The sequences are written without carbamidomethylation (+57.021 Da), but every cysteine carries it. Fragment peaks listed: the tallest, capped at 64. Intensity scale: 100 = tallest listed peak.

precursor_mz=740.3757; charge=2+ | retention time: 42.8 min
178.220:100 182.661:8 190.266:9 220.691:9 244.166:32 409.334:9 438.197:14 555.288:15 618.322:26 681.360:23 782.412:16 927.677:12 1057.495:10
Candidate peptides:
1) (ac)-TTPNK(gg)TPPGADPK (prob. 0.90)
PTMs: acetylation on the N-terminus and a diglycine remnant of ubiquitin on K5; Molecular formula: C63H102N18O23; Calculated monoisotopic mass: 1478.7365 Da; Precursor mass error: +0.2 ppm; Intensity explained: 44%; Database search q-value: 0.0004; Organism: Homo sapiens; Measured neutral mass: 1478.737 Da
Peaks accounted for: 244.17 [y2], 438.20 [b4-H2O], 555.29 [internal TPNK(gg)], 618.32 [y11^2+], 681.36 [y7], 782.41 [y8]

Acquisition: The biological material was derived from Homo sapiens. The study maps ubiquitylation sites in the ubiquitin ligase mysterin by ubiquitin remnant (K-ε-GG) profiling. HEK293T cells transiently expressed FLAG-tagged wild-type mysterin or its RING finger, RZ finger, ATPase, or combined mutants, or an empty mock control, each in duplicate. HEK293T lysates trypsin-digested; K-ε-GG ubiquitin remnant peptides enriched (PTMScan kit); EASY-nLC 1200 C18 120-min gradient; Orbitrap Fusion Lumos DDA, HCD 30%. Conditions of this sample: strain: HEK293T; material: cells; genotype: mysterin ATPase mutant (K2426A/K2775A) overexpression; extract: K-ε-GG ubiquitin remnant peptide enrichment. Protein digestion was performed with trypsin. MS instrument: Orbitrap Fusion Lumos | fragmentation: HCD.